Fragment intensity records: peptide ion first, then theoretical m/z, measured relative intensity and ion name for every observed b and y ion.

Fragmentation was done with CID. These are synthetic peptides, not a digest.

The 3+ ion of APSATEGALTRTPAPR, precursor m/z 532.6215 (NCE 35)
714.384 ... 100 = y14++
635.349 ... 38 = y12++
584.825 ... 16 = y11++
520.304 ... 15 = y10++
670.868 ... 14 = y13++
762.910 ... 7 = y15++
440.262 ... 5 = y4+
456.275 ... 4 = y8++
578.801 ... 4 = b12++
169.097 ... 3 = b2+
256.129 ... 2 = b3+
327.166 ... 2 = b4+
428.214 ... 2 = b5+
491.793 ... 2 = y9++
541.309 ... 2 = y5+
557.257 ... 2 = b6+
662.846 ... 2 = b14++
685.315 ... 2 = b8+
697.410 ... 2 = y6+

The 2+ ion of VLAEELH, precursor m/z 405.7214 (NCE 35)
598.283 ... 100 = y5+
213.160 ... 35 = b2+
527.246 ... 7 = y4+
711.367 ... 6 = y6+
284.197 ... 4 = b3+
356.187 ... 3 = y6++
269.161 ... 2 = y2+
398.203 ... 2 = y3+
542.282 ... 1 = b5+

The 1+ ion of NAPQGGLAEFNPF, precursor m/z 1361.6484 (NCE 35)
1176.568 ... 100 = y11+
1099.517 ... 58 = b11+
985.474 ... 19 = b10+
838.405 ... 9 = b9+
1247.605 ... 8 = y12+
951.457 ... 6 = y9+
1196.569 ... 5 = b12+
653.293 ... 4 = y5+
709.363 ... 4 = b8+
524.250 ... 3 = y4+
638.326 ... 3 = b7+
724.330 ... 3 = y6+
837.414 ... 2 = y7+
894.436 ... 1 = y8+

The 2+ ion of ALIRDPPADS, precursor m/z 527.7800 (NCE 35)
475.259 ... 100 = b9++
763.446 ... 58 = b7+
834.483 ... 37 = b8+
221.077 ... 13 = y2+
292.114 ... 12 = y3+
417.745 ... 12 = b8++
870.432 ... 9 = y8+
382.227 ... 8 = b7++
949.510 ... 7 = b9+
185.128 ... 3 = b2+
492.261 ... 3 = y9++
435.719 ... 1 = y8++
666.393 ... 1 = b6+

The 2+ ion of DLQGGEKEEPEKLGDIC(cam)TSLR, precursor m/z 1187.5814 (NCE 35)
749.397 ... 100 = y6+
1388.720 ... 87 = y12+
1130.068 ... 84 = y20++
1625.765 ... 41 = b15+
986.443 ... 36 = b9+
921.446 ... 33 = y8+
1517.763 ... 30 = y13+
1034.530 ... 26 = y9+
1009.497 ... 23 = y18++
1162.625 ... 22 = y10+
857.400 ... 20 = b8+
1646.805 ... 16 = y14+
887.954 ... 13 = y15++
636.313 ... 10 = y5+
980.986 ... 9 = y17++
1453.717 ... 9 = b13+
864.424 ... 8 = y7+
1340.633 ... 7 = b12+
1510.738 ... 7 = b14+
1774.900 ... 7 = y15+
1000.467 ... 6 = b18++
1073.526 ... 6 = y19++
1212.538 ... 6 = b11+
1738.849 ... 6 = b16+
600.262 ... 5 = b6+
759.385 ... 4 = y13++
952.475 ... 4 = y16++
728.357 ... 3 = b7+
869.928 ... 3 = b16++
1083.495 ... 3 = b10+
1291.667 ... 3 = y11+
375.235 ... 2 = y3+
414.198 ... 2 = b4+
476.283 ... 2 = y4+
581.816 ... 2 = y10++
670.820 ... 2 = b12++
727.362 ... 2 = b13++
949.944 ... 2 = b17++
813.386 ... 1 = b15++
1043.984 ... 1 = b19++

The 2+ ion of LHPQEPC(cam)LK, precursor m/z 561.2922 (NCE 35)
871.434 ... 100 = y7+
251.150 ... 35 = b2+
436.221 ... 7 = y7++
504.750 ... 3 = y8++
517.280 ... 3 = y4+
605.304 ... 2 = b5+

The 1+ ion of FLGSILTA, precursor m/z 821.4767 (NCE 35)
631.381 ... 100 = b6+
732.429 ... 81 = b7+
518.297 ... 65 = b5+
405.213 ... 12 = b4+
318.181 ... 10 = b3+
561.324 ... 10 = y6+
261.160 ... 8 = b2+
417.271 ... 4 = y4+
504.303 ... 4 = y5+

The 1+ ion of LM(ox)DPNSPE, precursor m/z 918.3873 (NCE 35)
674.281 ... 100 = b6+
658.268 ... 33 = y6+
543.241 ... 29 = y5+
771.334 ... 7 = b7+
587.249 ... 5 = b5+
332.145 ... 4 = y3+
376.154 ... 3 = b3+
473.206 ... 2 = b4+

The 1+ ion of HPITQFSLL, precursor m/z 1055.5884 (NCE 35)
924.494 ... 100 = b8+
918.529 ... 60 = y8+
724.378 ... 27 = b6+
577.309 ... 24 = b5+
811.410 ... 24 = b7+
821.477 ... 18 = y7+
708.393 ... 14 = y6+
348.203 ... 7 = b3+
449.251 ... 4 = b4+
479.286 ... 4 = y4+
607.345 ... 4 = y5+